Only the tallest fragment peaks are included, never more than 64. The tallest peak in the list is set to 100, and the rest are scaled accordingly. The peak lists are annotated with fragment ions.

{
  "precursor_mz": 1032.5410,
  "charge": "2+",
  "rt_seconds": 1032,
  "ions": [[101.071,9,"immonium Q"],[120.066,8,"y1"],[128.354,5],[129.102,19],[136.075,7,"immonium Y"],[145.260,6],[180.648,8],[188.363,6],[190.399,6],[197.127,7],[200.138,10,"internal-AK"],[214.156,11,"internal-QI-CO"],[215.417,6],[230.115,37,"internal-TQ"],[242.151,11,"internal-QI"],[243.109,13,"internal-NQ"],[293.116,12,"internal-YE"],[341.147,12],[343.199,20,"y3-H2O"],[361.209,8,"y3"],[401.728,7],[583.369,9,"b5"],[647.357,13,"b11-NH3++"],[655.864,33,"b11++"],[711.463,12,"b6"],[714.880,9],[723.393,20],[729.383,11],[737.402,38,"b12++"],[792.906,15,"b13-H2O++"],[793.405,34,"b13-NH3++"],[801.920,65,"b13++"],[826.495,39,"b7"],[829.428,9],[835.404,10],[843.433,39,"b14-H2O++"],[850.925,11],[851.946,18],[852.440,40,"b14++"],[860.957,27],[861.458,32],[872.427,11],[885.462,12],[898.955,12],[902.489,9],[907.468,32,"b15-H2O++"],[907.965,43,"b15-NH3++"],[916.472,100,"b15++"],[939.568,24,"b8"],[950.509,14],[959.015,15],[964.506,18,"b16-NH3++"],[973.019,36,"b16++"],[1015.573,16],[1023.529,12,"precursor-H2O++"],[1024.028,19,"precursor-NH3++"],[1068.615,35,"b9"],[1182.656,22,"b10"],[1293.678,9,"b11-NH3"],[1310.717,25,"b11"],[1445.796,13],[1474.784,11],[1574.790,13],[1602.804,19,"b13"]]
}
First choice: IAKNRKDIENQYETQIT, 0.99
Mods: none
Calculated mass: 2063.0647 Da
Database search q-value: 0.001
From protein: Keratin, type I cytoskeletal 9 (KRT9, P35527)
Location: 334-350
Neutral mass: 2063.067 Da
Peptide ends: one end was not made by the enzyme

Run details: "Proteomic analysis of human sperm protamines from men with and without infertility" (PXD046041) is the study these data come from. Organism of origin: Homo sapiens. Experimental condition: material: sperm; extract: acid-extracted protamines, gel bands of protamine 1 and 2. Protein digestion was performed with chymotrypsin. MS used: Orbitrap Fusion Lumos.